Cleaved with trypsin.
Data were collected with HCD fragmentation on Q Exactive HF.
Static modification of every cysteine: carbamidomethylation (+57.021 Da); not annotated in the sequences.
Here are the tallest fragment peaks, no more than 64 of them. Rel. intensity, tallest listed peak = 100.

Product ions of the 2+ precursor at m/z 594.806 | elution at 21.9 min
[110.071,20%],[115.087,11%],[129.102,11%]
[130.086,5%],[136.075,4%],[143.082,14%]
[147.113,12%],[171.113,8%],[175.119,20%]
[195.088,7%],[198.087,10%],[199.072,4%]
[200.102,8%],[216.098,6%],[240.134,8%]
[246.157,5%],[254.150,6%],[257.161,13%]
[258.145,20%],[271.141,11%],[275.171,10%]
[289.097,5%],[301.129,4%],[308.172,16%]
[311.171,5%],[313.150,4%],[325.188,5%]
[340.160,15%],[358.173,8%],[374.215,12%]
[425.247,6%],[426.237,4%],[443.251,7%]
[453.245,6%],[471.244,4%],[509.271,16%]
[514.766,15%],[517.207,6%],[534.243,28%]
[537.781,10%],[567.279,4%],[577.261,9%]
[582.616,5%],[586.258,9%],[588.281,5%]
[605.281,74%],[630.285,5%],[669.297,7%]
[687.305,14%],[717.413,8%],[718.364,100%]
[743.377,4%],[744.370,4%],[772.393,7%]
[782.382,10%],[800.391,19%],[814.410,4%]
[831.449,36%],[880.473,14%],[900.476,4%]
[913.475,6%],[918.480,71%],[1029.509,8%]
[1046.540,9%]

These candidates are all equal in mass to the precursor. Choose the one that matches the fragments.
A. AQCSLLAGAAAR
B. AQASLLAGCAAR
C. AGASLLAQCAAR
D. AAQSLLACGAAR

D (AAQSLLACGAAR).

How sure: 0.90
Annotated peaks: 115.09 is a2+; 143.08 is b2+; 175.12 is y1+; 198.09 is int QS-H2O; 200.10 is int AQ; 216.10 is int QS; 246.16 is y2+; 271.14 is b3+; 289.10 is int ACG; 340.16 is b4-H2O+; 358.17 is b4+; 374.22 is y4+; 453.25 is b5-H2O+; 514.77 is y10-H2O++; 534.24 is y5+; 605.28 is y6+; 718.36 is y7+; 831.45 is y8+; 900.48 is y9-H2O+; 918.48 is y9+; 1029.51 is y10-NH3+; 1046.54 is y10+